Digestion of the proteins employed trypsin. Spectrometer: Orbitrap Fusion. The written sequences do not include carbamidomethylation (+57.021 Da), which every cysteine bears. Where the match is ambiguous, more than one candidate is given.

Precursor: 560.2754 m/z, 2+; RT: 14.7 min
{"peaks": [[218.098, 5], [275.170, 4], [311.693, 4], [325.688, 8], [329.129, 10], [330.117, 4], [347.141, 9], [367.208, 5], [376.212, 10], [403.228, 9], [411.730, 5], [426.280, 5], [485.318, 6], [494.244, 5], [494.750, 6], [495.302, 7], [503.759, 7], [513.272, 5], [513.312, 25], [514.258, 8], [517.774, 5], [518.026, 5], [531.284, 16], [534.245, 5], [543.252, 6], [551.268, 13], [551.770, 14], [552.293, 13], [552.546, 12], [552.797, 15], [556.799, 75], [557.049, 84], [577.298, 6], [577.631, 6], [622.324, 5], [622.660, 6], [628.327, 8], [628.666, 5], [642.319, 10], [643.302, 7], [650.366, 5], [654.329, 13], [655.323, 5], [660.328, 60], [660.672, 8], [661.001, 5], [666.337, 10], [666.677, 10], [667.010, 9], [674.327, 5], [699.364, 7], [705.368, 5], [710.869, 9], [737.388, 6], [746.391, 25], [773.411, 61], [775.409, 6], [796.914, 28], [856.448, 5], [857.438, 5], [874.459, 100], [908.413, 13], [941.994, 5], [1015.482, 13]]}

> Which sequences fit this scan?
#1 NMTIEQQAGK (secure)

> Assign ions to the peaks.
ion	m/z
a2	218.098
y3	275.170
b3-H2O	329.129
y4	403.228
y9-H2O^2	494.244
y9-H2O^2 13C	494.750
y5-NH3	514.258
y5	531.284
parent-H2O^2	551.268
parent-H2O^2 13C	551.770
y6-H2O	642.319
y6-NH3	643.302
y6	660.328
y7	773.411
y8-H2O	856.448
y8-NH3	857.438
y8	874.459

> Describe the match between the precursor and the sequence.
We calculate m/z 560.2768, so the error is -2.5 ppm.

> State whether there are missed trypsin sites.
No, none.